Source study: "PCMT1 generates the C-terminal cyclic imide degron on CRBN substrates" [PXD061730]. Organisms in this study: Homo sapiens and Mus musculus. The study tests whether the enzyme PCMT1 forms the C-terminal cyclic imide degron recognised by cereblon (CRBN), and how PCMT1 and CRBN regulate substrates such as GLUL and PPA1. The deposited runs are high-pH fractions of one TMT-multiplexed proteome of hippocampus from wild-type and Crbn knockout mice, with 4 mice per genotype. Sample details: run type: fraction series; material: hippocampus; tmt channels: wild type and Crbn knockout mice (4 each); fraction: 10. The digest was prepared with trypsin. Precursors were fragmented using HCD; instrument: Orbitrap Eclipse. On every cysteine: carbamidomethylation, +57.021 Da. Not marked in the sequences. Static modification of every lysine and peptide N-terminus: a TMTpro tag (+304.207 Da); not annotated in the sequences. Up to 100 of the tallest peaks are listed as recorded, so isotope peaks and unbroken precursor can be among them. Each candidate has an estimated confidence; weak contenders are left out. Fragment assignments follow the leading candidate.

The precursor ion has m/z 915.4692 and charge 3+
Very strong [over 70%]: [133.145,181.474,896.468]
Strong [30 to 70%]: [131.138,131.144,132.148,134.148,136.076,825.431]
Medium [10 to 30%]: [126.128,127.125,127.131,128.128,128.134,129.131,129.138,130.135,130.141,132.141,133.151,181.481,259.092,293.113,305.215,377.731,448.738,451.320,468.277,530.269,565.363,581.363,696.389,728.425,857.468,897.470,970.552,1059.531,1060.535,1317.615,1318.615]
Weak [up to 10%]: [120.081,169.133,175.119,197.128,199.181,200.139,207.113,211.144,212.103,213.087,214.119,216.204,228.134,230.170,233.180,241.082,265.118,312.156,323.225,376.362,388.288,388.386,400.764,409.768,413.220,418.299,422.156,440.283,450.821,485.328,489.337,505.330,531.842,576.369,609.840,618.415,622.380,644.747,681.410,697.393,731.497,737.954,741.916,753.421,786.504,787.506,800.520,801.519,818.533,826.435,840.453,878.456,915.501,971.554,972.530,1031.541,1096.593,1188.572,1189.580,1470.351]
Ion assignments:
- 451.32: y1 +K
- 565.36: y2 +N
- 728.43: y3 +Y
- 857.47: y4 +E
- 970.55: y5 +I
- 468.28: b1 +Y
- 581.36: b2 +L
- 696.39: b3 +D
- 825.43: b4 +E
- 896.47: b5 +A
- 1059.53: b6 +Y
- 1188.57: b7 +E
- 1317.62: b8 +E
- 878.46: b5-H2O
- 440.28: a1
- 1031.54: a6
- 200.14: int(NI-CO)
- 214.12: int(VN)
- 228.13: int(NI)
- 241.08: int(EE-H2O)
- 259.09: int(EE)
- 265.12: int(YE-CO)
- 293.11: int(YE)
- 422.16: int(YEE)
- 136.08: immonium Y
- 305.22: cleaved tag
- 126.13: reporter ion
- 127.13: reporter ion
- 127.13: reporter ion
- 128.13: reporter ion
- 128.13: reporter ion
- 129.13: reporter ion
- 129.14: reporter ion
- 130.14: reporter ion
- 130.14: reporter ion
- 131.14: reporter ion
- 131.14: reporter ion
- 132.14: reporter ion
- 132.15: reporter ion
- 133.15: reporter ion
- 133.15: reporter ion
- 134.15: reporter ion
- 697.39: b3 isotope
- 826.44: b4 isotope
- 897.47: b5 isotope
- 971.55: y5 isotope
- 1060.54: b6 isotope
- 1189.58: b7 isotope
- 1318.62: b8 isotope
Peptide candidates:
* YLDEAYEEMVNIIEYNK (almost certain, 99%)
Mods: only the fixed ones | Precursor error: -2.0 ppm | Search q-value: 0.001 | Neutral mass: 2743.386 Da | Order not shown by the fragments: M9-I12